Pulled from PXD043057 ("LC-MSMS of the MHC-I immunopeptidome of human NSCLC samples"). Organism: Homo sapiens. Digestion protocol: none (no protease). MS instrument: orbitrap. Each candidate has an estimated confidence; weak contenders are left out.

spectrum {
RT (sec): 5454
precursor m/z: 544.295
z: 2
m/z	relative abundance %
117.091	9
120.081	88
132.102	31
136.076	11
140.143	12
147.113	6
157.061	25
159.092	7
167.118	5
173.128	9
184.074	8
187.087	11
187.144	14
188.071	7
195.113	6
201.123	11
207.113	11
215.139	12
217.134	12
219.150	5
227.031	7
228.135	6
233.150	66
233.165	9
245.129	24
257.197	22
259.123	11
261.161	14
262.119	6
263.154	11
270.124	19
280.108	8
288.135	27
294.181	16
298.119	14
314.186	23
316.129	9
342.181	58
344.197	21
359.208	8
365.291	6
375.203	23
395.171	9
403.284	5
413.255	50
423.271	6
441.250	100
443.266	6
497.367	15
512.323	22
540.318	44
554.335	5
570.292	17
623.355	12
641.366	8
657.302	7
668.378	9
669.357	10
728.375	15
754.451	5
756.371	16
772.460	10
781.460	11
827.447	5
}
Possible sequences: {"EWPPFVVTL": "99%"}
Modified residues: none | Explained intensity: 51% | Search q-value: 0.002 | Protein match: FACT complex subunit SPT16 (SUPT16H, Q9Y5B9) | Position in protein: 829-837 | Residues the ladder does not order: E1-W2, P3-F5
Interpreted peaks:
| m/z | ion |
|---|---|
| 441.250 | int. PPFV |
| 120.081 | immonium F |
| 233.150 | y(2) |
| 342.181 | int. PPF |
| 540.318 | int. PPFVV |
| 132.102 | y(1) |
| 288.135 | a(2) |
| 344.197 | int. PFV |
| 756.371 | b(6) |
| 728.375 | a(6) |
| 298.119 | b(2)-H2O |
| 215.139 | y(2)-H2O |
| 772.460 | y(7) |
| 395.171 | b(3)-H2O |
| 316.129 | b(2) |
| 641.366 | int. PPFVVT |
| 657.302 | b(5) |
| 159.092 | immonium W |
| 443.266 | int. PFVV |
| 754.451 | y(7)-H2O |